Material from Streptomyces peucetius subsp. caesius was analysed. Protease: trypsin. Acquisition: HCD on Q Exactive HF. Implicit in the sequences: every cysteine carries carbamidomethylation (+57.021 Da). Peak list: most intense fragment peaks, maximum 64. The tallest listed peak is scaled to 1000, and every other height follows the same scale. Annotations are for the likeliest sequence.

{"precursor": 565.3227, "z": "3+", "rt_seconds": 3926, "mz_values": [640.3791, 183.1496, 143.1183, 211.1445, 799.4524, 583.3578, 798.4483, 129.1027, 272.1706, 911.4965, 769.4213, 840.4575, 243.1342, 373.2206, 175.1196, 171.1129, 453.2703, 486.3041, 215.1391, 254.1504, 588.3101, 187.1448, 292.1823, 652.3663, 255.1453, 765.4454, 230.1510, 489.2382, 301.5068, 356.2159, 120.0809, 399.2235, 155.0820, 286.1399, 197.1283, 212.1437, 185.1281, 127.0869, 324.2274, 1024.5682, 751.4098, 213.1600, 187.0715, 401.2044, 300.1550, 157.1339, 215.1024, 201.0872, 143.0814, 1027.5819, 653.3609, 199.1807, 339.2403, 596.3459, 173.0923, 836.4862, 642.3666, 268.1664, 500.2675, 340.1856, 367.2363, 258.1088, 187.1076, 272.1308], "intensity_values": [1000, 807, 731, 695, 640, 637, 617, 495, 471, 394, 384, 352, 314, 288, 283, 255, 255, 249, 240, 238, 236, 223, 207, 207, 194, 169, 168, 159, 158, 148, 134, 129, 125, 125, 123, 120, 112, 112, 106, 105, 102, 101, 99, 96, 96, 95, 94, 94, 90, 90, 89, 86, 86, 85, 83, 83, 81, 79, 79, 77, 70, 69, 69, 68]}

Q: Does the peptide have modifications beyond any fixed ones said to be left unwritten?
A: No modification to report.

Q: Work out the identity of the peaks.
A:
640.3791: y6
183.1496: PL-CO internal
143.1183: a2
211.1445: PL internal
583.3578: y5
272.1706: y2
911.4965: y9
769.4213: y7
840.4575: y8
373.2206: y3
175.1196: y1
171.1129: b2
486.3041: y4
215.1391: LT internal
254.1504: b3-H2O
187.1448: LT-CO internal
292.1823: y5++
652.3663: b7-H2O
255.1453: y2-NH3
765.4454: b8-H2O
399.2235: LADV internal
155.0820: GP internal
286.1399: ADV internal
197.1283: LT-H2O internal
185.1281: LA internal
127.0869: GP-CO internal
751.4098: y7-H2O
213.1600: VL internal
187.0715: AD internal
401.2044: TLAD internal
300.1550: LAD internal
157.1339: LA-CO internal
215.1024: DV internal
201.0872: AE internal
143.0814: AA internal
173.0923: AE-CO internal
836.4862: b9-H2O
268.1664: GPL internal
367.2363: b4-H2O
258.1088: AEG internal
187.1076: DV-CO internal

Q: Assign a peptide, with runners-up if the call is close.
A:
#1 GLTLADVLAAEGPLTPR: confident

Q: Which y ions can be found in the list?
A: y1, y2, y3, y4, y5, y6, y7, y8 and y9.